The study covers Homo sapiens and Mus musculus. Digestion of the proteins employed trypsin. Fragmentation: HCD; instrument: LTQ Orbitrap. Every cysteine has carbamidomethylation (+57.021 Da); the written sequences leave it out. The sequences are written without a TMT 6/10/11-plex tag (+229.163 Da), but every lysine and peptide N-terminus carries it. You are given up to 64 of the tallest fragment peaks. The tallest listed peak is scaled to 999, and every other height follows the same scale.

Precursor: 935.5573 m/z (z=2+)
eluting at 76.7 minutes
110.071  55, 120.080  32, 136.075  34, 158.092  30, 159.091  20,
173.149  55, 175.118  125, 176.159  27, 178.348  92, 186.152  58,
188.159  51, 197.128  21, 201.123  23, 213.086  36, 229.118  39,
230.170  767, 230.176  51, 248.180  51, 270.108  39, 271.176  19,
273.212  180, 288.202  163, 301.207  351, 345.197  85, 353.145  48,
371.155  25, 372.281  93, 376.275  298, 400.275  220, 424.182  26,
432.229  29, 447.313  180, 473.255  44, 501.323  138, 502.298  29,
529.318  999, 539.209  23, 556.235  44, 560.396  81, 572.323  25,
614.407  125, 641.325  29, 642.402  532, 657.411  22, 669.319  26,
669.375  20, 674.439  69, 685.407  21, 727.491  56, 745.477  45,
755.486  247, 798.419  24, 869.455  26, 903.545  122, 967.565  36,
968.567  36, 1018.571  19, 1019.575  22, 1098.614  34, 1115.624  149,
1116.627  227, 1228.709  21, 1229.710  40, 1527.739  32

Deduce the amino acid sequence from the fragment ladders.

The precursor ion at m/z 935.5573 carries charge 2+, so its neutral mass is 1869.100 Da.

y-ion ladder, read starting at the C-terminus, from H2O plus a proton (19.018):
y1 376.275: +357.257 = K(+229.16)
y2 447.313: +71.038 = A
y3 560.396: +113.083 = L/I
y4 674.439: +114.043 = N
y5 745.477: +71.038 = A
y7 903.545: +158.068 = a gap that fits A + S, or G + T (order open)
y8 1018.571: +115.026 = D
y9 1115.624: +97.053 = P
y10 1228.709: +113.085 = L/I
What is left from the last y ion to MH+: 641.40 = a gap of unknown composition

b series | from N-terminus | start H+ (1.007):
b1 301.207: +300.200 = A with the terminal +229.16
b2 400.275: +99.068 = V
b3 529.318: +129.043 = E
b4 642.402: +113.084 = L/I
b5 755.486: +113.084 = L/I
b7 967.565: +212.079 = a gap that fits D + P (order open)

That gives AVELLPD[158.068]ANLAK; these steps do not settle the rest. L is written for L/I.

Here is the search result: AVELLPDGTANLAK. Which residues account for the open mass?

The gap of 158.068 is GT, calculated 158.069.
Whole peptide: calculated 1869.098 Da, measured 1869.100.

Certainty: 0.99
Peak labels: y1 (376.275), y2 (447.313), y3 (560.396), y4 (674.439), y5 (745.477), y7 (903.545), y8 (1018.571), y9 (1115.624), y10 (1228.709), b1 (301.207), b2 (400.275), b3 (529.318), b4 (642.402), b5 (755.486), b7 (967.565), y4-NH3 (657.411), a1 (273.212), a2 (372.281), a3 (501.323), a4 (614.407), a5 (727.491), internal VE-CO (201.123), internal PD (213.086), internal VE (229.118), internal PDG (270.108), internal PDGT (371.155), internal PDGTAN (556.235), tag ion (230.170), b7 isotope (968.567), y8 isotope (1019.575)